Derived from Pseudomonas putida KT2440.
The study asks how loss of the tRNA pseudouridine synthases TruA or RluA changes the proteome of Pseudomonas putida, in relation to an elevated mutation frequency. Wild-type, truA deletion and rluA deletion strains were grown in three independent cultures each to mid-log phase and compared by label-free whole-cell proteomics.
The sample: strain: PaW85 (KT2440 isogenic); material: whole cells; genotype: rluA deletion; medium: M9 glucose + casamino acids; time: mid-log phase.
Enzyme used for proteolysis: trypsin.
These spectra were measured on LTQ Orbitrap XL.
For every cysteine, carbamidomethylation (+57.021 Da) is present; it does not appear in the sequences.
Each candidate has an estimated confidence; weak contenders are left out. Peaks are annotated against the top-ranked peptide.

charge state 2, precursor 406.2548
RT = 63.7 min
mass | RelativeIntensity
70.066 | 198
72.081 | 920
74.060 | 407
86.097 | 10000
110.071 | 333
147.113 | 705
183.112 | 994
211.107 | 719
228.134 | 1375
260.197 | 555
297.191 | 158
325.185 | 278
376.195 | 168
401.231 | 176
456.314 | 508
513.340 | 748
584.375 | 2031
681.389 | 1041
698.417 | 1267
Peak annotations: y1+ +K = 147.113; y2+ +I = 260.197; y4+ +PV = 456.314; y5+ +G = 513.340; y6+ +A = 584.375; y7+ +N = 698.417; b2+ +LN = 228.134; y7-NH3+ = 681.389; b2-NH3+ = 211.107; int(AGPV) = 325.185; immonium P = 70.066; immonium V = 72.081; immonium L/I = 86.097
Sequence: LNAGPVIK (99%)
Precursor error: -1.6 ppm
Explained intensity: 90%
Bond coverage: 6 of 7
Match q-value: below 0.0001
Source protein: Probable M18 family aminopeptidase 2 (apeB, Q88M44)
Position in protein: 328-335